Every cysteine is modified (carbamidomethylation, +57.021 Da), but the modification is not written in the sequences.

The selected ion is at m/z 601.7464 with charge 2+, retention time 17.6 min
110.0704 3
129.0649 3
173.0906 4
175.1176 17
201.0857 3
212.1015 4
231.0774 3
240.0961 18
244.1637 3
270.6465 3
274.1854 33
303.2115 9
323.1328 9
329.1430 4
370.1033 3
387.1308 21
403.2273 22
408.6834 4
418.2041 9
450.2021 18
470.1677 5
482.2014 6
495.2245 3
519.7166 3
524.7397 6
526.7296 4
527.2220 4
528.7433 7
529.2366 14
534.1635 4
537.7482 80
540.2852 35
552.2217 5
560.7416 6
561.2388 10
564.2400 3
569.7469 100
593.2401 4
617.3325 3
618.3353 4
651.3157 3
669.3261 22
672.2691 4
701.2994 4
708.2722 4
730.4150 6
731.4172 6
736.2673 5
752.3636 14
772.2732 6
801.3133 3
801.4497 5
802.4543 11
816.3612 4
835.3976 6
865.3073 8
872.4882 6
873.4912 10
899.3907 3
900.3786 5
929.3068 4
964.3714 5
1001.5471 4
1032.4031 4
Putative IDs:
1. [Gln->pyro-Glu]-QQM[Oxidation]M[Oxidation]EHEVR | very strong, 99%
Formula: C47H75N15O18S2 | Mass error: -6.1 ppm | Intensity explained: 57% | Backbone bonds with an ion: 7 of 8 | Residues the ladder does not order: Q1-Q2
Assignments: 110.0704 is H immonium | 175.1176 is y1 | 212.1015 is a2 | 240.0961 is b2 | 270.6465 is y4^2 | 274.1854 is y2 | 323.1328 is b3-CH4SO | 370.1033 is b3-NH3 | 387.1308 is b3 | 403.2273 is y3 | 408.6834 is y6^2 | 450.2021 is y7-CH4SO^2 | 470.1677 is b4-CH4SO | 482.2014 is y7^2 | 534.1635 is b4 | 540.2852 is y4 | 569.7469 is parent-CH4SO^2 | 651.3157 is y5-H2O | 669.3261 is y5 | 736.2673 is b6-CH4SO | 752.3636 is y6-CH4SO | 816.3612 is y6 | 865.3073 is b7-CH4SO | 929.3068 is b7 | 964.3714 is b8-CH4SO

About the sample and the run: The peptides come from proteins digested with trypsin. Spectra from Orbitrap Fusion Lumos, fragmentation method HCD.